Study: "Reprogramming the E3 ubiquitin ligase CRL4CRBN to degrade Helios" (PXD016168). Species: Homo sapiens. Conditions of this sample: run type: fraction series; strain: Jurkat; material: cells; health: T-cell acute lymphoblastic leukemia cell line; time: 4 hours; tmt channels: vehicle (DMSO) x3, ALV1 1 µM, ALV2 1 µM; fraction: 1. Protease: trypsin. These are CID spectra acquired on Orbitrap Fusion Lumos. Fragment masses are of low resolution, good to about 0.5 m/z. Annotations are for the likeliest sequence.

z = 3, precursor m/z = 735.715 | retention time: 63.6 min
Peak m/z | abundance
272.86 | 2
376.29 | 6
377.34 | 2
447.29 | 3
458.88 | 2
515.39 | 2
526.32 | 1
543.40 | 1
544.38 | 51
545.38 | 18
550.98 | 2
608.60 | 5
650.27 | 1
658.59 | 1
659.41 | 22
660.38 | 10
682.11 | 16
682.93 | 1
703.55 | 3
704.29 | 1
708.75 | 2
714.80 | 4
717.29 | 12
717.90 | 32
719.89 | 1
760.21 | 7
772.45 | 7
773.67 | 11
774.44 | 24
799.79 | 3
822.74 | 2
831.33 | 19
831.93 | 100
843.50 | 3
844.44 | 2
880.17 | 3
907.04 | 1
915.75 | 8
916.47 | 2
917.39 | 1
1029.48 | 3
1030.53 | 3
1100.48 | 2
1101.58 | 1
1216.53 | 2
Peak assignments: 544.38 y3+ | 659.41 y4+ | 831.33 b12++ | 545.38 y3+ iso1 | 682.11 b9++ | 717.29 b10++ | 773.67 b11++ | 660.38 y4+ iso1 | 772.45 y5+ | 376.29 y1+ | 608.60 b8++ | 1029.48 b6+ | 447.29 y2+ | 880.17 b13++ | 843.50 y6+ | 458.88 b5++ | 916.47 b5+ | 377.34 y1+ iso1 | 844.44 y6+ iso1 | 917.39 b5+ iso1
Best hit: [TMT6plex]-QHEEYIADM[Oxidation]ALDPAK[TMT6plex]
Confidence in the match: high, 99%
PTMs: a TMT 6/10/11-plex tag on the N-terminus, oxidation on M9 and a TMT 6/10/11-plex tag on K15
Formula: C91[13C]8H155N21[15N]2O31S
Theoretical neutral mass: 2204.1189 Da
Backbone bonds with an ion: 9 of 14
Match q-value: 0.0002
Neutral mass: 2204.123 Da